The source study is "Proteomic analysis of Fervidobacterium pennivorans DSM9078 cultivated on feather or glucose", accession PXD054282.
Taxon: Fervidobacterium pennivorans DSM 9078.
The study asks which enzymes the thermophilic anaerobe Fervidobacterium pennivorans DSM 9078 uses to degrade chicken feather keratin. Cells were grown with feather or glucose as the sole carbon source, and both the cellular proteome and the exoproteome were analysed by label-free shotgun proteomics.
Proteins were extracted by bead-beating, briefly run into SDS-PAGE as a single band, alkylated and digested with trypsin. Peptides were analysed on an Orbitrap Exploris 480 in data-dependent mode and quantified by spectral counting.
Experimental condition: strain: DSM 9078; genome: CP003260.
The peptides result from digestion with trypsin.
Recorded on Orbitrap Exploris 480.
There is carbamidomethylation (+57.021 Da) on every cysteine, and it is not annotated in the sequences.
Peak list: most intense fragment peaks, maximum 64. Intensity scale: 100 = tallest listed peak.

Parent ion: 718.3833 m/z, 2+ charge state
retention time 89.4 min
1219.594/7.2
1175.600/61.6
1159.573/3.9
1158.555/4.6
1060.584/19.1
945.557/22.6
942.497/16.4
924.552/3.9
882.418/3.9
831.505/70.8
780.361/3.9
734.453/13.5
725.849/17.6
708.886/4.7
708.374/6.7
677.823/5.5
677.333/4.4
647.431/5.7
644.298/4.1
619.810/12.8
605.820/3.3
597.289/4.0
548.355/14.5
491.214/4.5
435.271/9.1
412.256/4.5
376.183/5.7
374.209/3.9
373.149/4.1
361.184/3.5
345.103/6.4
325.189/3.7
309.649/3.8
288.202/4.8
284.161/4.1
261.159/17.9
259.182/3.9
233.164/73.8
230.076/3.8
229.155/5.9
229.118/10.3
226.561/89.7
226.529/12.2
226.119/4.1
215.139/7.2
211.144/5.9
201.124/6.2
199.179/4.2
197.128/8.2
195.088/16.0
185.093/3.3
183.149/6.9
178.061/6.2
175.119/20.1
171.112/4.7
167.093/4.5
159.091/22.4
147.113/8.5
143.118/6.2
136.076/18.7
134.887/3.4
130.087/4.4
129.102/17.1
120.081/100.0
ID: FIDDNPSVLFLR
Confidence: secure, 99%
Mods: none | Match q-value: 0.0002 | Source protein: Acetyl-CoA hydrolase (Ferpe_0634, H9UB70) | Protein's organism: Fervidobacterium pennivorans | Measured neutral mass: 1434.752 Da | Residues whose order the peaks leave open: F1-I2
Peak assignments: 175.119 -> y1, 288.202 -> y2, 435.271 -> y3, 548.355 -> y4, 647.431 -> y5, 734.453 -> y6, 831.505 -> y7, 945.557 -> y8, 1060.584 -> y9, 1175.600 -> y10, 261.159 -> b2, 376.183 -> b3, 491.214 -> b4, 233.164 -> a2, 185.093 -> int PS, 201.124 -> int ID-CO, 229.118 -> int ID, 230.076 -> int DN, 284.161 -> int PSV, 345.103 -> int DDN, 120.081 -> immonium F